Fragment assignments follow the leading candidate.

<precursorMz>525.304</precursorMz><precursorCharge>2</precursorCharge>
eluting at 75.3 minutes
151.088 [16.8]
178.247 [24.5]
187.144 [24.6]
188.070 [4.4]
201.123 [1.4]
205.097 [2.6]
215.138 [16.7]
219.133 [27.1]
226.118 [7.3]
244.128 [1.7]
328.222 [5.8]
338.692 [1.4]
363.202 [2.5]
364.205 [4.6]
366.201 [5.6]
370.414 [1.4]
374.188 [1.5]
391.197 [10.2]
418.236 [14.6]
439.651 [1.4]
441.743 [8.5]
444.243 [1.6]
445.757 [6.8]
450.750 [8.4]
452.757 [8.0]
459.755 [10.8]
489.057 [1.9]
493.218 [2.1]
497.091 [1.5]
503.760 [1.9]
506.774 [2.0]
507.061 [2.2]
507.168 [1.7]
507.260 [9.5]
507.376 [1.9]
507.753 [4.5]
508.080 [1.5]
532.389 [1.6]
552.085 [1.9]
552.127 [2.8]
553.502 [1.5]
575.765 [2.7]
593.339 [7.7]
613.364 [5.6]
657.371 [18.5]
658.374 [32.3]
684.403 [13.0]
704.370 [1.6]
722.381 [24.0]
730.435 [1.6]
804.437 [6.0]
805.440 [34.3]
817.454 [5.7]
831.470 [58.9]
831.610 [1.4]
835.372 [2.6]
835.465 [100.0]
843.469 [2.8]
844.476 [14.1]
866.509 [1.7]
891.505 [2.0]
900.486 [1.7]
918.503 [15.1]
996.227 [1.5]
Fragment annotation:
mz,ion
219.133,y2+
366.201,y3+
593.339,y5+
722.381,y6+
835.465,y7+
418.236,y7++
215.138,b2+
328.222,b3+
613.364,b5+
684.403,b6+
831.470,b7+
918.503,b8+
459.755,b8++
201.123,y2-H2O+
704.370,y6-H2O+
817.454,y7-H2O+
900.486,b8-H2O+
450.750,b8-H2O++
187.144,a2+
ID: TLLERAFSL
Reliability: very high
Other contenders: none close
Molecular formula: C48H80N12O14 | Theoretical neutral mass: 1048.5917 Da | Matched intensity: 57% | Backbone bonds with an ion: 7 of 8 | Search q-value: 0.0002 | Protein's organism: Homo sapiens | Observed mass: 1048.593 Da | Residues the ladder does not order: T1-L2
Further peaks fit a co-eluting peptide: GSVFPKLNW (2+), giving y1+ 205.097, b3+ 244.128, b4+ 391.197, y5+ 657.371, y6+ 804.437, b8+ 843.469

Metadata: Sample from Homo sapiens. No protease step here; the peptides were measured undigested. Precursor fragmentation: CID.